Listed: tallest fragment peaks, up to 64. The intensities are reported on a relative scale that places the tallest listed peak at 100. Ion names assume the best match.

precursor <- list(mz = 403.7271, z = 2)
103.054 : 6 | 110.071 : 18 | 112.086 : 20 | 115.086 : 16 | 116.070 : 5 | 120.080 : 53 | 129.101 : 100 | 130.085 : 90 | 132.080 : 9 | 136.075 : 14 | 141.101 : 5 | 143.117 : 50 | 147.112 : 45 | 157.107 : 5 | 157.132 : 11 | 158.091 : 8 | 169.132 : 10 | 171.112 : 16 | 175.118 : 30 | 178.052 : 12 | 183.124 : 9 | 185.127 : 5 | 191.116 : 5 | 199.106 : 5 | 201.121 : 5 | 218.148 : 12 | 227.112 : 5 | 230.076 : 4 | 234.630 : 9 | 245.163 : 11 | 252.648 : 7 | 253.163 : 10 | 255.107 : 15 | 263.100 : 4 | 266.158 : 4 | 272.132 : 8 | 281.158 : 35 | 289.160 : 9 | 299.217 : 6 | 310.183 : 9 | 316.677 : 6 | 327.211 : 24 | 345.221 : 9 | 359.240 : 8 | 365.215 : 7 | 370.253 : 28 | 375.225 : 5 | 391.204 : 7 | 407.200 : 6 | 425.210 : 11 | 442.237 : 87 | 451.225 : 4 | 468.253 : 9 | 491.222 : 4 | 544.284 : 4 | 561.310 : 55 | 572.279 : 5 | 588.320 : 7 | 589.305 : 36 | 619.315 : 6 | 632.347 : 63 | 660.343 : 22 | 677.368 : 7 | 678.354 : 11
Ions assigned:
  112.086 R-NH3 immonium
  120.080 F immonium
  129.101 y1-H2O
  130.085 y1-NH3
  143.117 a2
  147.112 y1
  171.112 b2
  201.121 y2-NH3
  218.148 y2
  263.100 DF internal
  272.132 RD internal
  299.217 a3
  310.183 b3-NH3
  327.211 b3
  365.215 y3
  425.210 b4-NH3
  442.237 b4
  561.310 a5
  572.279 b5-NH3
  589.305 b5
  619.315 y5-NH3
  632.347 a6
  660.343 b6
Ranked matches:
1. GLRDFAK (confidence 99%)
Elemental formula: C36H59N11O10
Bond coverage: 5 of 6
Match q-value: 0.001
Source protein: Large ribosomal subunit protein uL10 (rplJ, P41103)
Location: 92-98
Precursor neutral mass: 805.440 Da

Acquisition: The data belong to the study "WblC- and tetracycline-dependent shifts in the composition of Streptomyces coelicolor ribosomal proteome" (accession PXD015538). Material from Streptomyces coelicolor A3(2) was analysed. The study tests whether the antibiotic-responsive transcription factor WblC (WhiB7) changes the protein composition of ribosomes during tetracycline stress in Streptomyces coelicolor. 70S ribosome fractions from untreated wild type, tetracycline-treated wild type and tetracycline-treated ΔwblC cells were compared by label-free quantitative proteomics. YEME cultures treated with 0.25 µg/ml tetracycline for 2 h; 70S ribosomes purified by sucrose gradient, urea denatured, reduced, alkylated, trypsin digested, C18 cleaned; nanoLC C18 100 min gradient, Q Exactive HCD, label-free quantification in MaxQuant. Sample conditions: strain: A3(2); material: 70S ribosome fraction; genotype: wild type; treatment: untreated. Cleavage enzyme: trypsin. Acquisition details: instrument Q Exactive, fragmentation HCD.